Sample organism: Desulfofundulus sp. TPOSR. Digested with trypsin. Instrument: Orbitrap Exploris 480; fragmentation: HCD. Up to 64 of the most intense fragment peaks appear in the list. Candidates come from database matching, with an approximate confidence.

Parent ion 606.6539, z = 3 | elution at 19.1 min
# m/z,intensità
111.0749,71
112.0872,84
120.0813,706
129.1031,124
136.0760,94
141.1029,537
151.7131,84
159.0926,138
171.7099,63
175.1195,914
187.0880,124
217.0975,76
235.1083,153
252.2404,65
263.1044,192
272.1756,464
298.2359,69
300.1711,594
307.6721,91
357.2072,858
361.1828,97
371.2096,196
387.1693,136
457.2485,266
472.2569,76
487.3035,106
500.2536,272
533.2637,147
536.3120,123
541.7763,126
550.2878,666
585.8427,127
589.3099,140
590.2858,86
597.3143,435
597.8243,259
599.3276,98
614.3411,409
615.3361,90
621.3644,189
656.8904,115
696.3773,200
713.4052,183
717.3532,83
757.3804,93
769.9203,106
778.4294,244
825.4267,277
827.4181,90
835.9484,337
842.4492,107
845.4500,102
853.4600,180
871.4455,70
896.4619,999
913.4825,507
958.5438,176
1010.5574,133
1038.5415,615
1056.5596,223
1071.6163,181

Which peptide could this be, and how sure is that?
{"FDENAAVIIKDDKSPR": 0.99}

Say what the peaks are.
112.0872 = imm R-NH3, 120.0813 = imm F, 175.1195 = y1, 235.1083 = a2, 263.1044 = b2, 272.1756 = y2, 487.3035 = y4, 536.3120 = y9^2, 585.8427 = y10^2, 621.3644 = y11^2, 656.8904 = y12^2, 717.3532 = y6, 769.9203 = y14-NH3^2, 778.4294 = y14^2, 827.4181 = y15-NH3^2, 835.9484 = y15^2, 845.4500 = y7, 958.5438 = y8, 1071.6163 = y9
Probably mixed in: LWAEVPRGER [z=2] - 300.1711 = b2, 361.1828 = y3, 371.2096 = b3, 500.2536 = b4, 614.3411 = y5, 696.3773 = b6, 713.4052 = y6, 842.4492 = y7, 913.4825 = y8, 1038.5415 = b9